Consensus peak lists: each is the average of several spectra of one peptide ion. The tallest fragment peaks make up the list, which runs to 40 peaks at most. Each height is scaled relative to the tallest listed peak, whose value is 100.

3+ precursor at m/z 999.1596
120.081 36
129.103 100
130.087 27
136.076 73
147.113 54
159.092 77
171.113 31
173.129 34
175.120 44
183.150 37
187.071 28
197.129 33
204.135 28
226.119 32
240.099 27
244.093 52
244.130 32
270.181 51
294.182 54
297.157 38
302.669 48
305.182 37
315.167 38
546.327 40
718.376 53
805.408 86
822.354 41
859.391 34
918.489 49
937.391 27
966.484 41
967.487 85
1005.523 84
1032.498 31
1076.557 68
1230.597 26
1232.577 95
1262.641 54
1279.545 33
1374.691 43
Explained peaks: 147.11 is y1+, 204.14 is y2+, 305.18 is y3+, 546.33 is y5+, 718.38 is y7+, 805.41 is y8+, 918.49 is y9+, 1005.52 is y10+, 1076.56 is y11+, 1262.64 is y12+, 187.07 is b2+, 244.09 is b3+, 129.10 is y1-H2O+, 130.09 is y1-NH3+, 171.11 is int GL, 244.13 is int DK, 270.18 is int VGL, 297.16 is int KGE-H2O, 315.17 is int KGE, 136.08 is imm. Y, 159.09 is imm. W
Call: ADGVGLSLSYDKGEANGVWASLSGDQLTGK
Probability: 90%
Elemental formula: C129H203N35O47; Calculated monoisotopic mass: 2994.4571 Da; Intensity explained: 58%; Bond coverage: 12 of 29; Order not shown by the fragments: A1-D2, V4-V18, G24-D25, Q26-L27

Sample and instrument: Organism: Escherichia coli. The method of fragmentation was HCD.